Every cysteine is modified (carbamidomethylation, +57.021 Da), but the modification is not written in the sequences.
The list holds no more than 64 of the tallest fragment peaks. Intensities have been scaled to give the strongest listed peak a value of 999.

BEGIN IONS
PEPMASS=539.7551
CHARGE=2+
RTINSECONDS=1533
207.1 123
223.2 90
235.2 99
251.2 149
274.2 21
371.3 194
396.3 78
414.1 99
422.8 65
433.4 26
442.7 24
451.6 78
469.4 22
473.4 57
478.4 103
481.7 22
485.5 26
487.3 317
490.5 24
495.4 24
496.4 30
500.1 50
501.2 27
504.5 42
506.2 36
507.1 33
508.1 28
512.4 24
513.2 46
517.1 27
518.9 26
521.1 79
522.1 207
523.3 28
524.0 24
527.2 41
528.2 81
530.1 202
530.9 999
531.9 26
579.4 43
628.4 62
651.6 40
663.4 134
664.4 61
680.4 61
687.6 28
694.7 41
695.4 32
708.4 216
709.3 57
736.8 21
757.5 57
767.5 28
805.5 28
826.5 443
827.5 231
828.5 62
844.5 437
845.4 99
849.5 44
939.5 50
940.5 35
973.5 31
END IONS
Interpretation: SFSEKEPPAS 99%
Mods: none
Formula: C47H71N11O18
Precursor error: -2.0 ppm
Explained intensity: 54%
Cleavages seen: 6 of 9
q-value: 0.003
Peptide ends: one end was not made by the enzyme
Order taken from the database: S1-F2, P8-S10
Fragment matches: 274.2 y3; 371.3 y4; 628.4 y6; 757.5 y7; 844.5 y8; 235.2 b2; 579.4 b5; 708.4 b6; 805.5 b7; 826.5 y8-H2O; 207.1 a2; 680.4 a6; 487.3 b9 2+ or y9-H2O 2+; 530.9 precursor-H2O 2+; 709.3 b6 13C; 845.4 y8 13C

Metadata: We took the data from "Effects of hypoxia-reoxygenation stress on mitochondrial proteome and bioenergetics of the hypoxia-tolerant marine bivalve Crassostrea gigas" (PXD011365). The material is from Magallana gigas. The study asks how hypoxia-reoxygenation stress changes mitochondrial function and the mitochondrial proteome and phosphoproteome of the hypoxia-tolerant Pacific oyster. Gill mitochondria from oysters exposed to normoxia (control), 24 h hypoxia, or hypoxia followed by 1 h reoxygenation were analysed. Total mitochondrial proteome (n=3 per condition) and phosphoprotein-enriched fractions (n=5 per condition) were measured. Sample details: material: gill mitochondria; extract: phosphoprotein-enriched mitochondrial proteins. Cleavage enzyme: trypsin. Ions fragmented via CID. Fragments were measured at unit resolution, so match them within 0.5 m/z.